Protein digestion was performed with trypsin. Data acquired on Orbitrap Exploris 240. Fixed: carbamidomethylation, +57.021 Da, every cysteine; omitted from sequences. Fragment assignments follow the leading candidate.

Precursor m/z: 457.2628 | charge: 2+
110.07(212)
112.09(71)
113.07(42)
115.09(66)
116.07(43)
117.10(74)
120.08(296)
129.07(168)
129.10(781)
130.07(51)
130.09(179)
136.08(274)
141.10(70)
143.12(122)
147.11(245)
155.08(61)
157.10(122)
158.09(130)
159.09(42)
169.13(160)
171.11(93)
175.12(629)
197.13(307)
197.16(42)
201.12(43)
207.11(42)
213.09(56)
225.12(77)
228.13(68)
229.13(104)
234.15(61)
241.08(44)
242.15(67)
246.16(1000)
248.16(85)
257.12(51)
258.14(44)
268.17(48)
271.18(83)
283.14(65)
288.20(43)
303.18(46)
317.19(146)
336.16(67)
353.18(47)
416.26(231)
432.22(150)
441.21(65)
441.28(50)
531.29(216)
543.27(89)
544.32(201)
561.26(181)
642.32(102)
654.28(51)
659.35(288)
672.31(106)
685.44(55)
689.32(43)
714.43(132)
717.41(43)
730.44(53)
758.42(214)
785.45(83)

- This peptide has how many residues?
  It has 10 residues.

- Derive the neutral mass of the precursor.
  Neutral mass = 2 × (m/z − 1.00728) = 912.511 Da.

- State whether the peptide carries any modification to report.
  No reportable modification.

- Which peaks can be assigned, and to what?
  y1 +R (175.12), y2 +A (246.16), y4 +GL (416.26), y5 +Q (544.32), y7 +GI (714.43), b2 +GA (129.07), b4 +AG (257.12), y1-NH3 (158.09), y2-NH3 (229.13), int(AGI) (242.15), imm R-NH3 (112.09)

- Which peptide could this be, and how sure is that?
  * GAAGIQGLAR (confident)

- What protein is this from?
  Calcyphosin (CAPS, P41150), residues 19 to 28.

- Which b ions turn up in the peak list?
  b2 and b4.